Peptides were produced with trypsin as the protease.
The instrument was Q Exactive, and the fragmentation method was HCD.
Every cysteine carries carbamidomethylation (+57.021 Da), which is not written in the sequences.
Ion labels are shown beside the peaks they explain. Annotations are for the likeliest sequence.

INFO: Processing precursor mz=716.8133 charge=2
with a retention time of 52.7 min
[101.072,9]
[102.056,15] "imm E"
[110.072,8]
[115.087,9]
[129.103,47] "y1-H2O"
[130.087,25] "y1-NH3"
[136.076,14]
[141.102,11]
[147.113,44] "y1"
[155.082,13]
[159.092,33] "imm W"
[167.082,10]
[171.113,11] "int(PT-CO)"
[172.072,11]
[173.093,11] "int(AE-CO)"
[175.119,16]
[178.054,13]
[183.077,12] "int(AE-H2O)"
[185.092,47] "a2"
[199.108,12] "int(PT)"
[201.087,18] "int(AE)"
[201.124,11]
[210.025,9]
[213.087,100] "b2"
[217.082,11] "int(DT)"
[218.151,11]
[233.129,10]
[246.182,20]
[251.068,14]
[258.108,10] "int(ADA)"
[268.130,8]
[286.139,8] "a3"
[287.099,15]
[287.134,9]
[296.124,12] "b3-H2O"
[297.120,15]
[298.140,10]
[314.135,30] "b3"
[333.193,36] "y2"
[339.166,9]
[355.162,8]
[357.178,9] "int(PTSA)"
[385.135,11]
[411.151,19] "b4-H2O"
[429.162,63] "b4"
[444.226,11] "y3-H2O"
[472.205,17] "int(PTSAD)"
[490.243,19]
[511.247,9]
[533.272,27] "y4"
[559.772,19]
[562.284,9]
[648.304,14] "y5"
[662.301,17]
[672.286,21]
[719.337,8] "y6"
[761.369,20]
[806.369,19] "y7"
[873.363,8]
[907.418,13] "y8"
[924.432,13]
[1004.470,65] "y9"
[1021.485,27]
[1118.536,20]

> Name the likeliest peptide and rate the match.
PDTDPTSADAEWK - 99%

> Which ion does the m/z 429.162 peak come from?
Ion: b4. m/z: 429.162. Corresponds to the first 4 residues (PDTD), charge 1+.

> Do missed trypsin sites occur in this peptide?
No site was missed.

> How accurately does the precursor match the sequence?
The calculated m/z is 716.8150, so the error is -2.3 ppm.